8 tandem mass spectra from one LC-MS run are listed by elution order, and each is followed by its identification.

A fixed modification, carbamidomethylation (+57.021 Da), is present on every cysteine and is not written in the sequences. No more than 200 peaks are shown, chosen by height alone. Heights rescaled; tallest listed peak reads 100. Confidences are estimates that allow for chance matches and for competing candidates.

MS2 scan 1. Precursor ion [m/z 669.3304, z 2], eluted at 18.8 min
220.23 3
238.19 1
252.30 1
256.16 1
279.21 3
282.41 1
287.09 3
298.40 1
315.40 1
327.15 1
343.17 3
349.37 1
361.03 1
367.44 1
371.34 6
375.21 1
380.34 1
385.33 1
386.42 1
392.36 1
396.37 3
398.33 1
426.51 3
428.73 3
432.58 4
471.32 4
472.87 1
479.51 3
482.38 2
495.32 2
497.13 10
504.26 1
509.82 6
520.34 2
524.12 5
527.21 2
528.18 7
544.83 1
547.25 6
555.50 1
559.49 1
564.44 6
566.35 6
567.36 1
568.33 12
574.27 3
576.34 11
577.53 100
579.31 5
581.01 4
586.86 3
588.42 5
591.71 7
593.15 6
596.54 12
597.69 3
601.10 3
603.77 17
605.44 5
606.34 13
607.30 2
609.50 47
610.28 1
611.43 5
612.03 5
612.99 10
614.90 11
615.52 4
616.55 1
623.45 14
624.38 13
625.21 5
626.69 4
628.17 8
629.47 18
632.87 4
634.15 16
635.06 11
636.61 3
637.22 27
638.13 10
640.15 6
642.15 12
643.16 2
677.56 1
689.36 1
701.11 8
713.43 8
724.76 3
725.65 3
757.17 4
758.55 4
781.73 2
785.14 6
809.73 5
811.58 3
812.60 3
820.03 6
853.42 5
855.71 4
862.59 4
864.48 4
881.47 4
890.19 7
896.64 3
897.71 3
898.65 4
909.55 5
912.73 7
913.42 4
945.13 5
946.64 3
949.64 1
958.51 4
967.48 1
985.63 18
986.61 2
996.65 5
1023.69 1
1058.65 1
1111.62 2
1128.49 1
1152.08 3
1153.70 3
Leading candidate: IAPASSSSASSTSGK
Probability: 0.99
Next best: none found
PTMs: none | Mass error: -0.6 ppm | Matched intensity: 29% | Source protein: ubiquitinyl hydrolase 1 (Usp15-31, Q95SG4) | Order not shown by the fragments: P3-A4, S10-K15
Fragment ions: 566.35 y6, 637.22 y7, 985.63 y11, 577.53 y13++, 612.99 y14++, 701.11 b8, 568.33 y13-H2O++, 603.77 y14-H2O++, 567.36 y6 13C, 638.13 y7 13C, 986.61 y11 13C

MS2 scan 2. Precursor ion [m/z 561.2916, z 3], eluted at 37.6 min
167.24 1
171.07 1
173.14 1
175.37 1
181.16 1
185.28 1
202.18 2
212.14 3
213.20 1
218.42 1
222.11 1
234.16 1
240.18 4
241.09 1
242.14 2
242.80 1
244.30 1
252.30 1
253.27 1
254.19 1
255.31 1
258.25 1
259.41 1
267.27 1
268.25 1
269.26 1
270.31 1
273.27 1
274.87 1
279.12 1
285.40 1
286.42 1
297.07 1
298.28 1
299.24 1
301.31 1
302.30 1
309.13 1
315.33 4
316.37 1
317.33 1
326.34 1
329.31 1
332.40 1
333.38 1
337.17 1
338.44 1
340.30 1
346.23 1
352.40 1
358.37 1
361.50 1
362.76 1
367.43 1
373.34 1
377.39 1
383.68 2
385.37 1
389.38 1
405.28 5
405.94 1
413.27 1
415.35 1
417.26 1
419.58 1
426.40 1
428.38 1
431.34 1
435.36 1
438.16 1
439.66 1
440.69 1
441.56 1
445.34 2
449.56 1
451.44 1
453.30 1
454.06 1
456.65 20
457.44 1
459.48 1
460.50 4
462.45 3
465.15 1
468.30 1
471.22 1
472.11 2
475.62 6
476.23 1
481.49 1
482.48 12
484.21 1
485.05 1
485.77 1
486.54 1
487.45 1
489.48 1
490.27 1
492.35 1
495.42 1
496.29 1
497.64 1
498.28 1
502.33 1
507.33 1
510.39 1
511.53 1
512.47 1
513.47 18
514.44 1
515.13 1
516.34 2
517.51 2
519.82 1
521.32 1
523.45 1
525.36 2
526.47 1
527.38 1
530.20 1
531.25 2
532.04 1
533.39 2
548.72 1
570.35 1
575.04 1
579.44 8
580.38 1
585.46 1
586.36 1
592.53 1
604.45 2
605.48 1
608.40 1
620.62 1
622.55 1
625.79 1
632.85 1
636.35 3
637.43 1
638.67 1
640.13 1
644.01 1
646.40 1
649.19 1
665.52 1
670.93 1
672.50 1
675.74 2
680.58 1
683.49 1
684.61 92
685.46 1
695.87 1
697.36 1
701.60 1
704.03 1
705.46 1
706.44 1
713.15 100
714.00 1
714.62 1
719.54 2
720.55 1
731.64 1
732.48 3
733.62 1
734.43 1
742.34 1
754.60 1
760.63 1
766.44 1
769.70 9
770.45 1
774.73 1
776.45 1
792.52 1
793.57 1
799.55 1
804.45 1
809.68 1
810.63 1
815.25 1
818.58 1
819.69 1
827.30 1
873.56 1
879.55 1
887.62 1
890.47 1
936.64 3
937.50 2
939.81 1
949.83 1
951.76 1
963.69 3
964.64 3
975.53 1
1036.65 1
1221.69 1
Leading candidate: GSIGPIGHPGPPGPEGQK
Probability: 0.90
Next best: none found
PTMs: none | Mass error: -3.2 ppm | Matched intensity: 61% | Order not shown by the fragments: G1-S2, P5-I6, G7-H8, P9-G10, P11-K18
Fragment ions: 405.28 y8++, 963.69 y10, 482.48 y10++, 579.44 y12++, 684.61 y14++, 456.65 y14+++, 713.15 y15++, 769.70 y16++, 513.47 y16+++, 719.54 b8, 240.18 b3-H2O, 720.55 b8 13C

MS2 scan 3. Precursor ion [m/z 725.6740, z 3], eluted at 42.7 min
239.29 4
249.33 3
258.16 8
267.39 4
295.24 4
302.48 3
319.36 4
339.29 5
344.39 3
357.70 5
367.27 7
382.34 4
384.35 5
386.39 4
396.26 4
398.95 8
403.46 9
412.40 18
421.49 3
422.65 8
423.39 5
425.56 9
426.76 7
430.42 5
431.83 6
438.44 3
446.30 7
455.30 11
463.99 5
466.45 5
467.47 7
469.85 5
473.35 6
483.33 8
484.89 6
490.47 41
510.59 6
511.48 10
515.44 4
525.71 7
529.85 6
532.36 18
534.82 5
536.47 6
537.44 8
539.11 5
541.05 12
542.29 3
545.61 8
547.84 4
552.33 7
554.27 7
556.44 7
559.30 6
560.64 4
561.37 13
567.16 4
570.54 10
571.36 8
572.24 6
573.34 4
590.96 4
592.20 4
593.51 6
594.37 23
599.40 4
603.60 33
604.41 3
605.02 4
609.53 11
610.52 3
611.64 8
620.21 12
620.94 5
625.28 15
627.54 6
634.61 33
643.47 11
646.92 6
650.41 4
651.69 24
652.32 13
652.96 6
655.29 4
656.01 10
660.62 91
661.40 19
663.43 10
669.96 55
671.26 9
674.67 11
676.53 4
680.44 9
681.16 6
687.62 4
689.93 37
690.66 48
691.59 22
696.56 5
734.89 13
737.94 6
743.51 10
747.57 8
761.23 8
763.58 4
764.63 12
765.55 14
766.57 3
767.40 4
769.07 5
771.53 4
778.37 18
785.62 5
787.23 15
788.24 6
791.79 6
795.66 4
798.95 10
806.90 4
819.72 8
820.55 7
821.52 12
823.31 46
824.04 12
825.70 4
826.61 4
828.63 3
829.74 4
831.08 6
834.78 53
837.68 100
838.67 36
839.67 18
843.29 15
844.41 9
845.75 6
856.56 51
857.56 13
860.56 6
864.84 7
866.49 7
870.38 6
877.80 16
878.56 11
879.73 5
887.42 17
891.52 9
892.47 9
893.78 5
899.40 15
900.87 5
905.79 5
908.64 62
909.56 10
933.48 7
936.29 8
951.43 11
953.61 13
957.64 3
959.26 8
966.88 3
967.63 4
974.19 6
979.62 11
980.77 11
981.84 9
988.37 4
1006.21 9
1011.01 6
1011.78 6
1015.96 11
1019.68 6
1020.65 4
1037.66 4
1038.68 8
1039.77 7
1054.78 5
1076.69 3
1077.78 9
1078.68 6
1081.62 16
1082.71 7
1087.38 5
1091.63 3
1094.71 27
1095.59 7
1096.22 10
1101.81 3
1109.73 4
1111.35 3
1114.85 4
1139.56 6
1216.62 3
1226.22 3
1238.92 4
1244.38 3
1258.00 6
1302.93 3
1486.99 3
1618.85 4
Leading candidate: QTHIESCPQGEAFSISQQK
Probability: 0.99
Next best: none found
PTMs: only the fixed ones | Mass error: -2.8 ppm | Matched intensity: 41% | Source protein: Tequila, isoform G (teq, Q9VSU2) | Order not shown by the fragments: Q1-H3, I4-E5, Q18-K19
Fragment ions: 403.46 y3, 490.47 y4, 603.60 y5, 690.66 y6, 837.68 y7, 908.64 y8, 1037.66 y9, 1094.71 y10, 660.62 y12++, 367.27 b3, 609.53 b5, 696.56 b6, 856.56 b7, 953.61 b8, 1081.62 b9, 634.61 b11++, 669.96 b12++, 743.51 b13++, 787.23 b14++, 951.43 b17++, 651.69 y12-H2O++, 532.36 b9-H2O++, 834.78 b15-H2O++, 1006.21 b18-H2O++, 604.41 y5 13C, 610.52 b5 13C, 691.59 y6 13C, 838.67 y7 13C, 857.56 b7 13C, 909.56 y8 13C, 1082.71 b9 13C, 1095.59 y10 13C

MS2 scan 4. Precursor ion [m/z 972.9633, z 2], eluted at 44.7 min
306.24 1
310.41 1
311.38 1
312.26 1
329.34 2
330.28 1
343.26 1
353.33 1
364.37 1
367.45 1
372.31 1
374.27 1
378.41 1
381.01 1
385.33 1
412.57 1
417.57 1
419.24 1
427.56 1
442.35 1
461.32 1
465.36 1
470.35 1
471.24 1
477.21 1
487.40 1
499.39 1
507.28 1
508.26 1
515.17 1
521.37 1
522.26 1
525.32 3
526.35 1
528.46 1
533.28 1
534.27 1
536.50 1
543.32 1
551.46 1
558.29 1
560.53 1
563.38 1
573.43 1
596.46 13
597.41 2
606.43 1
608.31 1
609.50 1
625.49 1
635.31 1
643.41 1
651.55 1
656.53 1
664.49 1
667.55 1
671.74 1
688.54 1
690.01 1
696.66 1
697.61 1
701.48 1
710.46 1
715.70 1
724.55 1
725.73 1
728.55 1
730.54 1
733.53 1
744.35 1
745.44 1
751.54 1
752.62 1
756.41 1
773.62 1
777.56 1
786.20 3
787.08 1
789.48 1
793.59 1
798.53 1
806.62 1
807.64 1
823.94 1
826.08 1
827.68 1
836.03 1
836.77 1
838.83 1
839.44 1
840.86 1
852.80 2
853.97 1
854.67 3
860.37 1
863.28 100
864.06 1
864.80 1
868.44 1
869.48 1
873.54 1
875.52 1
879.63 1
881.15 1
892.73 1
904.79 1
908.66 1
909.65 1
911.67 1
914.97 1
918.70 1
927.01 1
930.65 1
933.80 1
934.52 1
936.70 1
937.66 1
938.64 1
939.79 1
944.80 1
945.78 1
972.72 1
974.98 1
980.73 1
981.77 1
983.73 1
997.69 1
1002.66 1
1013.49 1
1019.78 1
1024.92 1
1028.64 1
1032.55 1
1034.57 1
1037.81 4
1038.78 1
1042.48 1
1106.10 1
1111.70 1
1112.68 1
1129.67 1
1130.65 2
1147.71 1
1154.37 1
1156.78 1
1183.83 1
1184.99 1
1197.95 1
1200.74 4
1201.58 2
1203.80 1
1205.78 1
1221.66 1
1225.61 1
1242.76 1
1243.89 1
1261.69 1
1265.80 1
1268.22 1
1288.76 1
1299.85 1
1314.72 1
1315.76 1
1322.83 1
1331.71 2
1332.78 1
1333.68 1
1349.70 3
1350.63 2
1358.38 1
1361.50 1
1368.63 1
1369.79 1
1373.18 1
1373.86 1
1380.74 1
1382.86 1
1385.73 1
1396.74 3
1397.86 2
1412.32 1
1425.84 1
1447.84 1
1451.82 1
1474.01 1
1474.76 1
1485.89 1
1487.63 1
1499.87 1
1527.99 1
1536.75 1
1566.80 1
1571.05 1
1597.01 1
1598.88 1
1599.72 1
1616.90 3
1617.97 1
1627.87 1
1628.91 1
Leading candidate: GYPGPTGDYGQQGAPGLPGR
Probability: 0.90
Next best: none found
PTMs: none | Mass error: -0.3 ppm | Matched intensity: 62% | Source protein: Viking, isoform A (vkg, Q9VMV5) | Order not shown by the fragments: G1-Y2, P3-G4, P5-D8, G10-A14, P15-L17, P18-R20
Fragment ions: 329.34 y3, 596.46 y6, 1037.81 y11, 1200.74 y12, 786.20 y16++, 863.28 y18++, 1349.70 b14, 1616.90 b17, 1331.71 b14-H2O, 597.41 y6 13C, 1038.78 y11 13C, 1201.58 y12 13C, 1332.78 b14-H2O 13C, 1350.63 b14 13C, 1617.97 b17 13C

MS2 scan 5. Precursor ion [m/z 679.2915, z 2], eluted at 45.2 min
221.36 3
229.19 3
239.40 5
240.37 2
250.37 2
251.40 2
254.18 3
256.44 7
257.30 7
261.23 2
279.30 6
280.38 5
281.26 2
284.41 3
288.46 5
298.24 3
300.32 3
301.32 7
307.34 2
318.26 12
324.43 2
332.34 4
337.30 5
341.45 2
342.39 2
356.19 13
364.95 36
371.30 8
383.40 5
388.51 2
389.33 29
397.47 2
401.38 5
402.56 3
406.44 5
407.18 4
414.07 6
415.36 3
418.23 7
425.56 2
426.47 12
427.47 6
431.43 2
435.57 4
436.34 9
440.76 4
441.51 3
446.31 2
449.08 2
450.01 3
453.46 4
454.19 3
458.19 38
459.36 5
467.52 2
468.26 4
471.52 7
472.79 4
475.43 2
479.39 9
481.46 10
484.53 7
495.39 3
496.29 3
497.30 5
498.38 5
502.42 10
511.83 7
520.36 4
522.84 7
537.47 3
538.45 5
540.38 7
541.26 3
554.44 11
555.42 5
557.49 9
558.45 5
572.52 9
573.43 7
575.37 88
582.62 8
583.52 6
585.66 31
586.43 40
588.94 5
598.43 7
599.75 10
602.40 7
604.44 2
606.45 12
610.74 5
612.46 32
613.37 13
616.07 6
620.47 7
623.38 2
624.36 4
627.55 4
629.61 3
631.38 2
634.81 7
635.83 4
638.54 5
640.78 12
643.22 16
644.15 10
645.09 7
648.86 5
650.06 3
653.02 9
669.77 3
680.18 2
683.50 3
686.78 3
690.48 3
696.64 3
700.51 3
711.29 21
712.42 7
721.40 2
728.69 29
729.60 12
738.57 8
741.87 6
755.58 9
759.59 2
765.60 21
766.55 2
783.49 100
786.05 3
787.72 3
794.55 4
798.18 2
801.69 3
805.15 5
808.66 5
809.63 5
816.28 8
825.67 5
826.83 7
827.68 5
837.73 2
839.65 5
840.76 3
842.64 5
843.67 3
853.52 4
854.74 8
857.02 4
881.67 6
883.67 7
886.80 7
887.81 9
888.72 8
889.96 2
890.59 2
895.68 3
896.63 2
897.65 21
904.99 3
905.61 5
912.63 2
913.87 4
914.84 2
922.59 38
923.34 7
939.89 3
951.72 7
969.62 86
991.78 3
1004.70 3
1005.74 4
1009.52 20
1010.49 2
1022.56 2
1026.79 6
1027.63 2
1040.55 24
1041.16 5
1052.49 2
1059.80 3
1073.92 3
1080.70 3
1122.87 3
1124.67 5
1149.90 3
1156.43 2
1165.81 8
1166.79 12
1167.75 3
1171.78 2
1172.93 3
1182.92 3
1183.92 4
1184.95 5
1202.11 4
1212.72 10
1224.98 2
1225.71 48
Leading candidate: QGYSPSYWAGQN
Probability: 0.98
Next best: none found
PTMs: none | Mass error: -3.7 ppm | Matched intensity: 30% | Order not shown by the fragments: Q1-Y3, P5-S6
Fragment ions: 261.23 y2, 318.26 y3, 389.33 y4, 575.37 y5, 922.59 y8, 1009.52 y9, 436.34 b4, 620.47 b6, 783.49 b7, 969.62 b8, 1040.55 b9, 1225.71 b11, 1212.72 y11-NH3, 602.40 b6-H2O, 1022.56 b9-H2O, 1010.49 y9 13C

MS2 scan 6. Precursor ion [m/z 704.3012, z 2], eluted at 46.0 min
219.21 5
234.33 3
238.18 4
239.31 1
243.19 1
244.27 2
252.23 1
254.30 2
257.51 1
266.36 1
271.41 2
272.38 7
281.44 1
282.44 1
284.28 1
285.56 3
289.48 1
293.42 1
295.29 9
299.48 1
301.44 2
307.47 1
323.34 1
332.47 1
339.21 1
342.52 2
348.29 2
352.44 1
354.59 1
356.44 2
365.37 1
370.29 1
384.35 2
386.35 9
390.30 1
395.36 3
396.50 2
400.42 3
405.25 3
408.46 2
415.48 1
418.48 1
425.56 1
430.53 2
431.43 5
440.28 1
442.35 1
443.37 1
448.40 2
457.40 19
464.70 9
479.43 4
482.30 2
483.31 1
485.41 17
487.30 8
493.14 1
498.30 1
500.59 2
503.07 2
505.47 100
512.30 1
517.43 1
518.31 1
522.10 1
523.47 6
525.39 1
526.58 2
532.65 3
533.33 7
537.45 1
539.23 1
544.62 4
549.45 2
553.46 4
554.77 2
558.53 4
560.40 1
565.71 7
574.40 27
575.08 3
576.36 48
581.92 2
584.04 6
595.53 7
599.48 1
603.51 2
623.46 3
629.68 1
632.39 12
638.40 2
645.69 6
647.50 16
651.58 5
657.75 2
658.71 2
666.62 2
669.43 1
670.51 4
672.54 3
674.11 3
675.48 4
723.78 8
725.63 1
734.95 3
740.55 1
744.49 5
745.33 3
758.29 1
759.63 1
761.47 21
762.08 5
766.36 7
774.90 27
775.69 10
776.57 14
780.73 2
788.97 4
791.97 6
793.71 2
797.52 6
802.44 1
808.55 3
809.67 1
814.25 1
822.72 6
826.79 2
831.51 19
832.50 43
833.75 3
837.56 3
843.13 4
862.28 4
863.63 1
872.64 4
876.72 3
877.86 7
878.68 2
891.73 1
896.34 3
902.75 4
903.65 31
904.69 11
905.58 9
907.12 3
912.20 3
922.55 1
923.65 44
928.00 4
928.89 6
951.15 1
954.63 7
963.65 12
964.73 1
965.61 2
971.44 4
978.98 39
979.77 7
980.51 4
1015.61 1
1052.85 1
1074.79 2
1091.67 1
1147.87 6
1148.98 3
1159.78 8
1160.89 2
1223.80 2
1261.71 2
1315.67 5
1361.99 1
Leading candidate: [Gln->pyro-Glu]-QCNVFEAAPTCK
Probability: 0.99
Next best: none found
PTMs: cyclisation to pyroglutamate on the N-terminus | Mass error: -5.7 ppm | Matched intensity: 43% | Source protein: Period circadian protein (per, P07663) | Order not shown by the fragments: Q1-C2, P9-K12
Fragment ions: 505.47 y4, 576.36 y5, 647.50 y6, 776.57 y7, 923.65 y8, 272.38 b2, 386.35 b3, 485.41 b4, 632.39 b5, 761.47 b6, 832.50 b7, 903.65 b8, 558.53 y5-H2O, 744.49 b6-NH3, 457.40 a4, 745.33 b6-NH3 13C, 904.69 b8 13C

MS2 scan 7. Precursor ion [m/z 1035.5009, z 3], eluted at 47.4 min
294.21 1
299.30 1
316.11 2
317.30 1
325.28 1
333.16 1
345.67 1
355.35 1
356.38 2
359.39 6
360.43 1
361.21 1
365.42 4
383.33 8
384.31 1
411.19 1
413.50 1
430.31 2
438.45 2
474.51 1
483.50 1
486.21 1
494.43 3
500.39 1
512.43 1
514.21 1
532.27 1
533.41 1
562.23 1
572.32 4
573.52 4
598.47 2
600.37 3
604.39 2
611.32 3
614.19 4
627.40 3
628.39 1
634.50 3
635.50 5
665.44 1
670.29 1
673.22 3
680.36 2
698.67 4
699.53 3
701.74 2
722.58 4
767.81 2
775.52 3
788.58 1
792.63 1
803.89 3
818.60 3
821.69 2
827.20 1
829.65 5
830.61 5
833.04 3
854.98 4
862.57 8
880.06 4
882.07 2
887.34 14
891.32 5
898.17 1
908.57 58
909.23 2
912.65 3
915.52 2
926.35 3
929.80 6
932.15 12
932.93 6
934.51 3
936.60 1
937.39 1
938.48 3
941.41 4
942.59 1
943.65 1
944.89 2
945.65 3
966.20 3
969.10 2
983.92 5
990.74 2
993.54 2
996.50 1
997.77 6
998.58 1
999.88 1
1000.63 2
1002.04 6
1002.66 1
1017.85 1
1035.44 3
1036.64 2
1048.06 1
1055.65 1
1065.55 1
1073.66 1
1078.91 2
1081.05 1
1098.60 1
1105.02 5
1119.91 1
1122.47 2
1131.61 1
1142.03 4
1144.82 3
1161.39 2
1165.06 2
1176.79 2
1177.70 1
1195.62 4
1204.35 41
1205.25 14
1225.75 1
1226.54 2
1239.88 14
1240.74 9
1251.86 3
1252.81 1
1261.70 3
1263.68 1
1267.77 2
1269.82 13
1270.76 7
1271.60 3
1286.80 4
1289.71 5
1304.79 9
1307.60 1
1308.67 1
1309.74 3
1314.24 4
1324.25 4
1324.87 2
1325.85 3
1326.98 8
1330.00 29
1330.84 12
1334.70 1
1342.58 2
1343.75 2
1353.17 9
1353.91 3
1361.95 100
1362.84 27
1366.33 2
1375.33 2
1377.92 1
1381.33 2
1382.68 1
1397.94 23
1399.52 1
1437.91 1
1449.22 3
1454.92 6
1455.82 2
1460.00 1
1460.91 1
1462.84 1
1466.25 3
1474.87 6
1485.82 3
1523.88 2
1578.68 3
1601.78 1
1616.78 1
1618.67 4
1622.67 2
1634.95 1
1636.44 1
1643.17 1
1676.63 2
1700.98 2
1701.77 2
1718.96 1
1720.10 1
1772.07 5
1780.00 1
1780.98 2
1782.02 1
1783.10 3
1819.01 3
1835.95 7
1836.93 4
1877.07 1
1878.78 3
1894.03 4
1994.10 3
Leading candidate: TPLAPM[Oxidation]APTNTGGVYYGQPVEDKENVPSR
Probability: 0.90
Next best: none found
PTMs: oxidation on M6 | Mass error: -3.6 ppm | Matched intensity: 41% | Source protein: SD02860p (teq, Q960G6) | Order not shown by the fragments: T1-A4, P5-M6, P8-T11, G12-V14, P19-D22, K23-N25, P27-R29
Fragment ions: 359.39 y3, 829.65 y7, 1269.82 y11, 635.50 y11++, 1397.94 y12, 1454.92 y13, 1780.98 y15, 891.32 y15++, 1994.10 y18, 997.77 y18++, 1204.35 y22++, 1239.88 y23++, 1361.95 y25++, 908.57 y25+++, 383.33 b4, 627.40 b6, 1835.95 b18, 1324.25 b25++, 1251.86 y11-H2O, 365.42 b4-H2O, 1819.01 b18-NH3, 360.43 y3 13C, 384.31 b4 13C, 628.39 b6 13C, 1252.81 y11-H2O 13C, 1270.76 y11 13C, 1455.82 y13 13C, 1782.02 y15 13C, 1836.93 b18 13C

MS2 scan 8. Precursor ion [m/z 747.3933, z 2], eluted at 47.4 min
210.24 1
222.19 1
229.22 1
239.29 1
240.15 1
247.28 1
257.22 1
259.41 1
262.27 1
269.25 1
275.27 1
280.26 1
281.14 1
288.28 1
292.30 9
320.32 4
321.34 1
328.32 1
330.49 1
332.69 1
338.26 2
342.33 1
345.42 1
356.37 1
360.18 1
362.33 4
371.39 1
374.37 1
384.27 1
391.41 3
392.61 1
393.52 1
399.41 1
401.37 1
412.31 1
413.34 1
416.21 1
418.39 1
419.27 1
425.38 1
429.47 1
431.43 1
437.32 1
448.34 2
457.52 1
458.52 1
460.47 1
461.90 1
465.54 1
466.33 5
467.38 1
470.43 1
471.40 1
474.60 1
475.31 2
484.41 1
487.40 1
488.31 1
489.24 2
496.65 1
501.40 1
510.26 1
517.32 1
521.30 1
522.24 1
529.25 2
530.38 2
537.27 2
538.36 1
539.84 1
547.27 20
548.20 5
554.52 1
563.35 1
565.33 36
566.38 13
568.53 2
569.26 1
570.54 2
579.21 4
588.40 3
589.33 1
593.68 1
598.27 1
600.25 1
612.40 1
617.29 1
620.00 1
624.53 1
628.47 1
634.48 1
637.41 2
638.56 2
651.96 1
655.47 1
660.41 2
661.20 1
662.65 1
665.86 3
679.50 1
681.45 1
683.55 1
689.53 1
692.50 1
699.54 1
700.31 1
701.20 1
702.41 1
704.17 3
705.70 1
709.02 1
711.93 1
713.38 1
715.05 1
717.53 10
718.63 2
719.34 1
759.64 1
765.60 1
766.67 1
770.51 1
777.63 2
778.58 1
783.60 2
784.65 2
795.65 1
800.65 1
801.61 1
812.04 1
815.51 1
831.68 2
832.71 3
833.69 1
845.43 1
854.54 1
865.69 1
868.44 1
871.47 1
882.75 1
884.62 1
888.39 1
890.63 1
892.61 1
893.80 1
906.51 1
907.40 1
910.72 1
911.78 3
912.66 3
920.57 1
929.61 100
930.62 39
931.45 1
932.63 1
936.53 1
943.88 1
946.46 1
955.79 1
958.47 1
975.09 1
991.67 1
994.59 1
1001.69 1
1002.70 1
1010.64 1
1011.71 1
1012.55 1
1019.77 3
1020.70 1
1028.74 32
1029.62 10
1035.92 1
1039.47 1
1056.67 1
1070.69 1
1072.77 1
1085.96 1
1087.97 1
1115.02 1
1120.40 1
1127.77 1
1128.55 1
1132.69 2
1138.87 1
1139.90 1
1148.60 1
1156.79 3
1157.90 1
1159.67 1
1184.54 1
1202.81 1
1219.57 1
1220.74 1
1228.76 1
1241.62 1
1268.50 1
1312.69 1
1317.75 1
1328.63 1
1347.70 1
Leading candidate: SSYKVPDEILSQK
Probability: 0.99
Next best: none found
PTMs: none | Mass error: -3.5 ppm | Matched intensity: 69% | Source protein: Period circadian protein (per, P07663) | Order not shown by the fragments: S11-K13
Fragment ions: 362.33 y3, 588.40 y5, 717.53 y6, 832.71 y7, 929.61 y8, 1028.74 y9, 1156.79 y10, 579.21 y10++, 660.41 y11++, 704.17 y12++, 466.33 b4, 565.33 b5, 777.63 b7, 1019.77 b9, 1132.69 b10, 911.78 y8-H2O, 320.32 b3-H2O, 547.27 b5-H2O, 537.27 a5, 467.38 b4 13C, 548.20 b5-H2O 13C, 566.38 b5 13C, 589.33 y5 13C, 718.63 y6 13C, 778.58 b7 13C, 833.69 y7 13C, 930.62 y8 13C, 1020.70 b9 13C, 1029.62 y9 13C, 1157.90 y10 13C

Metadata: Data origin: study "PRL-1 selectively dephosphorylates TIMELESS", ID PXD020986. Taxon: Drosophila melanogaster. tagged TIM or PER with kinases, plus PRL-1 or PRL-1 dsRNA. Recorded for this sample: strain: S2; material: cells, immunoprecipitated gel band. Protease: trypsin. Run on LTQ Orbitrap Elite, fragmented with CID. The fragment scans are low resolution (about ±0.5 m/z).